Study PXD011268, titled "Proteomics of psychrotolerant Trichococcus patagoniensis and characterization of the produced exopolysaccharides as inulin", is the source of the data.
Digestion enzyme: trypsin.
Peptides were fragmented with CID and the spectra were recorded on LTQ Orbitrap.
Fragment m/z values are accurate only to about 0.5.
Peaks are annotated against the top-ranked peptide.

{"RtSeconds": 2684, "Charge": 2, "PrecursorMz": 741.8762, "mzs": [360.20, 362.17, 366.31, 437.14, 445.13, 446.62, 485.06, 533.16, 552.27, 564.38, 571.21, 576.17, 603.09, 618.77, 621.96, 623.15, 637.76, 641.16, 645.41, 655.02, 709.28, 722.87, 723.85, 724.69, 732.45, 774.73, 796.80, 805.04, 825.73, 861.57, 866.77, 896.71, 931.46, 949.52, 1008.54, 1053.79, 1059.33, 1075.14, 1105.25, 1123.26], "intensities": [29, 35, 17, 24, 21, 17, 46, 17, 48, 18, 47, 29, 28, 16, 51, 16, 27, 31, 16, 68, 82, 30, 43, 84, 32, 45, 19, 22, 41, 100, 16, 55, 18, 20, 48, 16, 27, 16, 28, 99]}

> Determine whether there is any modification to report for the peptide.
Yes. The peptide carries the following: oxidation on M1.

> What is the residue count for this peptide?
The peptide has 13 residues.

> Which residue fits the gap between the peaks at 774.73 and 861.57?
The gap is 86.84, which matches serine (S), residue mass 87.03.

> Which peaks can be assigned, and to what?
360.20 y3
564.38 y5
774.73 y7
861.57 y8
1008.54 y9
618.77 y11 2+
362.17 b3
709.28 b6

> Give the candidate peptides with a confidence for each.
{"M[+15.9949]VDLFSPIGFGQR": "99%"}

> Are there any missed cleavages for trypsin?
None were missed.

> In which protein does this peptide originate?
Transcription termination factor Rho (rho, A0A2T5IF47), residues 161 to 173.